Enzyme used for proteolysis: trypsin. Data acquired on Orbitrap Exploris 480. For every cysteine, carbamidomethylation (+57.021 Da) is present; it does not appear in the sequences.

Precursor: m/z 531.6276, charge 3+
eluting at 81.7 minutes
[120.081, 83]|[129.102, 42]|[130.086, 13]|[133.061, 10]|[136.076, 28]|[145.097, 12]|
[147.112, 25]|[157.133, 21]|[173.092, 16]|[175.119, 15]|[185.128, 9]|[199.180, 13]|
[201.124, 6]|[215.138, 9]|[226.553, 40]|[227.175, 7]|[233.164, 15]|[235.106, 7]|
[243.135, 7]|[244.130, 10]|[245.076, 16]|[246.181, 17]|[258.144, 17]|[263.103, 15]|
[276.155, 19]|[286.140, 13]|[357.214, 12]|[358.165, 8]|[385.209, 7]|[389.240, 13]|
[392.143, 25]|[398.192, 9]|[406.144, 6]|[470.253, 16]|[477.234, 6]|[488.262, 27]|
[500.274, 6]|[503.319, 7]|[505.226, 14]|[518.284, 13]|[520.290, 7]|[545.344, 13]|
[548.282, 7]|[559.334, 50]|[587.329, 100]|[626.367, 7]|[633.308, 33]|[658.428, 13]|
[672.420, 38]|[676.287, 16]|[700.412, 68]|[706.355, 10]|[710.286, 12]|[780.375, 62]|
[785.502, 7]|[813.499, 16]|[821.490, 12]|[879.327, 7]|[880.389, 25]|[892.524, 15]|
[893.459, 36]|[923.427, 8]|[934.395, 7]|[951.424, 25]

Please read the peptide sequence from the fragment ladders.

The precursor's neutral mass is 1591.861 Da, given m/z 531.6276 and charge 3+.

y ladder from the C-terminus, baseline water + proton = 19.018:
y1 147.112: +128.094 = K
y2 276.155: +129.043 = E
y3 389.240: +113.085 = L/I
y4 518.284: +129.044 = E
y5 633.308: +115.024 = D
y6 780.375: +147.067 = F
y7 893.459: +113.084 = L/I
Subtract the last y ion from the whole peptide (MH+): 699.41 = a stretch that the mass alone does not identify

b ladder as read from the N-terminus, with a proton (1.007) as the base:
b ion 488.262: +487.255 = a stretch that the mass alone does not identify
b ion 587.329: +99.067 = V
b ion 700.412: +113.083 = L/I
b ion 813.499: +113.087 = L/I

Together the steps give <gap 487.255>VLLFDELEK, with each open stretch written as its mass. L = Leu or Ile.

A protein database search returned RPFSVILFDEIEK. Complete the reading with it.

Gap 487.255 -> RPFS (487.254)
Calculated mass 1591.861 Da; observed 1591.861 Da.

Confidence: 99%
Marked peaks:
mz,ion
147.11,y1
276.16,y2
389.24,y3
518.28,y4
633.31,y5
780.38,y6
893.46,y7
488.26,b4
587.33,b5
700.41,b6
813.50,b7
129.10,y1-H2O
130.09,y1-NH3
258.14,y2-H2O
500.27,y4-H2O
470.25,b4-H2O
559.33,a5
672.42,a6
785.50,a7
199.18,IL-CO internal
215.14,EI-CO internal
227.18,IL internal
235.11,FS internal
243.14,EI internal
245.08,DE internal
263.10,FD internal
392.14,FDE internal
505.23,LFDE internal
120.08,immonium F